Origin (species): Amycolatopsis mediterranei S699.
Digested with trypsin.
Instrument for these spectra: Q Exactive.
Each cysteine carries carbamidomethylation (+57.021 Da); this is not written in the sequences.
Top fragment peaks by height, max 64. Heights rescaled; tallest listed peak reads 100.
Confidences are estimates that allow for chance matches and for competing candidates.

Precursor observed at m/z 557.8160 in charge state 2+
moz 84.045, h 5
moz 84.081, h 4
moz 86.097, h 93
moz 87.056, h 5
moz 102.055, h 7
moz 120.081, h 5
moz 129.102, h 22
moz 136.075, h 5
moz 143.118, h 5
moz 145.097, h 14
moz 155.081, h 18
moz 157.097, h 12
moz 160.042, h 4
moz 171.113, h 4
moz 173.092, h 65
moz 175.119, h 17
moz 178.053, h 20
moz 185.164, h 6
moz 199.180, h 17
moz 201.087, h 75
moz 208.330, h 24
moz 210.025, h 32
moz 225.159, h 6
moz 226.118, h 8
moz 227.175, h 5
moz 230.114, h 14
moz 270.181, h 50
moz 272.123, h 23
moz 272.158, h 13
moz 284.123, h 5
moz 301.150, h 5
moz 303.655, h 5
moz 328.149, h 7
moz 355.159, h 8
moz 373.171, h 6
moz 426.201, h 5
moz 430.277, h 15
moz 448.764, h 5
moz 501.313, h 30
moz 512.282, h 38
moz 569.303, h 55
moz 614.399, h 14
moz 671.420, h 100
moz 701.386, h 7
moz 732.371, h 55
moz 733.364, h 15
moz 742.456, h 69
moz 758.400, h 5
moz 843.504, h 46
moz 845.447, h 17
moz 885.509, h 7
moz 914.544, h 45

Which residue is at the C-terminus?
The residue is arginine (R).

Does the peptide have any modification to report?
No, there is none to report.

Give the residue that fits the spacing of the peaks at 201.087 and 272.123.
The gap amounts to 71.036; the matching residue is alanine (A) at residue mass 71.037.

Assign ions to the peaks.
175.119 = y1 +R, 430.277 = y4 +ALA, 501.313 = y5 +A, 614.399 = y6 +L, 671.420 = y7 +G, 742.456 = y8 +A, 843.504 = y9 +T, 914.544 = y10 +A, 201.087 = b2 +AE, 272.123 = b3 +A, 373.171 = b4 +T, 448.764 = y10-H2O++, 355.159 = b4-H2O, 426.201 = b5-H2O, 173.092 = a2, 143.118 = int. GL-CO, 171.113 = int. GL, 230.114 = int. TAG, 301.150 = int. ATAG, 84.045 = imm. E-H2O, 86.097 = imm. L/I, 102.055 = imm. E

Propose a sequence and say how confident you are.
AEATAGLAALAR
Confidence: 99%

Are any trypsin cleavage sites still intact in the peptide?
Missed sites: 0.

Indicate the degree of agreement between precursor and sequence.
The theoretical value, m/z 557.8144, yields a relative error of +2.9 ppm.

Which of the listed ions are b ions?
b2, b3 and b4.